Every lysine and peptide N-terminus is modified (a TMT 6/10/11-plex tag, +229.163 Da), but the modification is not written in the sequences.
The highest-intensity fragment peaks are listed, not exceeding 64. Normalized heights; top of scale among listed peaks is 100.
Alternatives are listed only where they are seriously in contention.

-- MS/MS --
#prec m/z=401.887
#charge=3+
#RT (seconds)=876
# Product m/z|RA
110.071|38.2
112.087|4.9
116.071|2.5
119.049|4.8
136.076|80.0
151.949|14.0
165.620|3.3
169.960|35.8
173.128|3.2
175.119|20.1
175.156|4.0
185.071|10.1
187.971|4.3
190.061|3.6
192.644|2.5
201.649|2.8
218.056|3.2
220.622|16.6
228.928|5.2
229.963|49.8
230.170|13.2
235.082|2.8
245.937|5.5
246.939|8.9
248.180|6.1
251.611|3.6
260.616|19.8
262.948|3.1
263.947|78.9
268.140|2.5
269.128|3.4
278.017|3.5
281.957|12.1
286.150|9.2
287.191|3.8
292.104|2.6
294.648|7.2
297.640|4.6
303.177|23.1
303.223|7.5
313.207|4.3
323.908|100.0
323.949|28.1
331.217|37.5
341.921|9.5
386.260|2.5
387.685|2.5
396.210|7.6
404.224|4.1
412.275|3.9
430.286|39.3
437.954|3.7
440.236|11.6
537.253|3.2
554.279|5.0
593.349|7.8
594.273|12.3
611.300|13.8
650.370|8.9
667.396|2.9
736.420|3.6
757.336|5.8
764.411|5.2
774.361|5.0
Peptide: TVYGNHQR
Assignment confidence: very high
PTMs: only the fixed ones | Theoretical neutral mass: 1202.6359 Da | Share of listed intensity explained: 46% | Backbone bonds with an ion: 7 of 7 | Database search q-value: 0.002 | Protein match: acetate--CoA ligase (PF3D7_0627800, C6KTB4) | Neutral mass: 1202.639 Da | Order not fixed by the main ion series: none
Assignments: 175.119 = y1 | 303.177 = y2 | 440.236 = y3 | 220.622 = y3²⁺ | 554.279 = y4 | 611.300 = y5 | 774.361 = y6 | 387.685 = y6²⁺ | 331.217 = b1 | 430.286 = b2 | 593.349 = b3 | 650.370 = b4 | 764.411 = b5 | 286.150 = y2-NH3 | 537.253 = y4-NH3 | 269.128 = y4-NH3²⁺ | 594.273 = y5-NH3 | 297.640 = y5-NH3²⁺ | 757.336 = y6-NH3 | 412.275 = b2-H2O | 303.223 = a1 | 736.420 = a5 | 396.210 = precursor-NH3³⁺ | 110.071 = imm. H | 112.087 = imm. R-NH3 | 136.076 = imm. Y | 230.170 = tag ion

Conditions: The sample comes from Plasmodium falciparum. Sample conditions: material: schizont-infected erythrocytes; genotype: PfAIP-2xFKBP-GFP with mCherry-FRB-BirA* ligase; extract: streptavidin enrichment of biotinylated proteins; method: TMT labelling, nanoLC-MS/MS Q Exactive Plus, positive DDA; mixed samples: rapalog-treated and untreated. The digestion used trypsin.